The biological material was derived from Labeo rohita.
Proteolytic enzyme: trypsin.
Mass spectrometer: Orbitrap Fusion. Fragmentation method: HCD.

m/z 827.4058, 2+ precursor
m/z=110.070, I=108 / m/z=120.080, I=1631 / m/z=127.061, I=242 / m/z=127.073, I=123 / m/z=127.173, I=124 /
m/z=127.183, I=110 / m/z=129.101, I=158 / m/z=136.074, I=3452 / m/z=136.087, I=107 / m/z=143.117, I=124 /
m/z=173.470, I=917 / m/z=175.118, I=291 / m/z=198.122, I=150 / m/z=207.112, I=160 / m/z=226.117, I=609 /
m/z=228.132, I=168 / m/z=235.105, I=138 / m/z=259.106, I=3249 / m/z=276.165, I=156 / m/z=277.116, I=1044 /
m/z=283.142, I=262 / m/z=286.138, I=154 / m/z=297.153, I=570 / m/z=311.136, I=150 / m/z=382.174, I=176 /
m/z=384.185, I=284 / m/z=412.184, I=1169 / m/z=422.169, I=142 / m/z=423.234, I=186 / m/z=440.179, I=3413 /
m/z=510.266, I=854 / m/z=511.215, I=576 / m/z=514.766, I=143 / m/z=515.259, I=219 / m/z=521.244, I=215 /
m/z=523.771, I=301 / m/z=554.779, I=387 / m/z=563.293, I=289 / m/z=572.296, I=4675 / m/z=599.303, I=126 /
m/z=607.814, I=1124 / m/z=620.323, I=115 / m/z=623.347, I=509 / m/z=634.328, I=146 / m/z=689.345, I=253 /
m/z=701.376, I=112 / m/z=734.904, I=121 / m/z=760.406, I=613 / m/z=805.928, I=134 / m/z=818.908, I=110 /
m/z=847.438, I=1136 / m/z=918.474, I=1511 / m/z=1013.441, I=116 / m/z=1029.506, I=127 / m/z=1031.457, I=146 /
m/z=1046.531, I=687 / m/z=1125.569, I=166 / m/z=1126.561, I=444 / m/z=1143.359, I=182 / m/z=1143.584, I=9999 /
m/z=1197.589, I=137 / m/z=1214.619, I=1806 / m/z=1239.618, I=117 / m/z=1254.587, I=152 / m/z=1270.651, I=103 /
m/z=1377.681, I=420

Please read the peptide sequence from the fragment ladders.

Precursor m/z 827.4058 at 2+ works out to 1652.797 Da neutral mass.

We read the y series from the C-terminus, starting from water plus a proton (19.018):
y1 175.118: +156.100 = R
y2 276.165: +101.047 = T
y3 423.234: +147.069 = F
y4 510.266: +87.032 = S
y5 623.347: +113.081 = L/I
y6 760.406: +137.059 = H
y7 847.438: +87.032 = S
y8 918.474: +71.036 = A
y9 1046.531: +128.057 = Q
y10 1143.584: +97.053 = P
y11 1214.619: +71.035 = A
y12 1377.681: +163.062 = Y
Between the last y ion and the whole peptide (MH+): 276.12 = a gap that may be E + F (this step gives no order)

Take a proton (1.007) as the start and read the b series from the N-terminus:
b2 277.116: +276.109 = a gap that may be E + F (this step gives no order)
b3 440.179: +163.063 = Y
b4 511.215: +71.036 = A
b 1031.457: +520.242 = an unassigned stretch

Reading, N- to C-terminus: <gap 276.109>YAPQASHLSFTR (unresolved stretches are given as masses). Mass does not tell L from I, so L stands for either.

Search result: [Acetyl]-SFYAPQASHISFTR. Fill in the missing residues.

[Acetyl]-SF accounts for the 276.109 gap (calc. 276.111).
Its calculated mass is 1652.795 Da, and the precursor gives 1652.797.

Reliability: 99%
Marked peaks: 110.070 imm. H; 120.080 imm. F; 136.074 imm. Y; 175.118 y1; 198.122 internal PQ-CO; 207.112 internal YA-CO; 226.117 internal PQ; 235.105 internal YA; 259.106 b2-H2O; 276.165 y2; 277.116 b2; 283.142 internal FY-CO; 297.153 internal APQ; 311.136 internal FY; 382.174 internal FYA; 384.185 internal PQAS; 412.184 a3; 422.169 b3-H2O; 423.234 y3; 440.179 b3; 510.266 y4; 511.215 b4; 514.766 y9-H2O++; 515.259 y9-NH3++; 521.244 internal PQASH; 523.771 y9++; 563.293 y10-H2O++; 572.296 y10++; 599.303 y11-NH3++; 607.814 y11++; 623.347 y5; 634.328 internal PQASHI; 689.345 y12++; 760.406 y6; 847.438 y7; 918.474 y8; 1013.441 b9-H2O; 1029.506 y9-NH3; 1031.457 b9; 1046.531 y9; 1125.569 y10-H2O; 1126.561 y10-NH3; 1143.584 y10; 1197.589 y11-NH3; 1214.619 y11; 1377.681 y12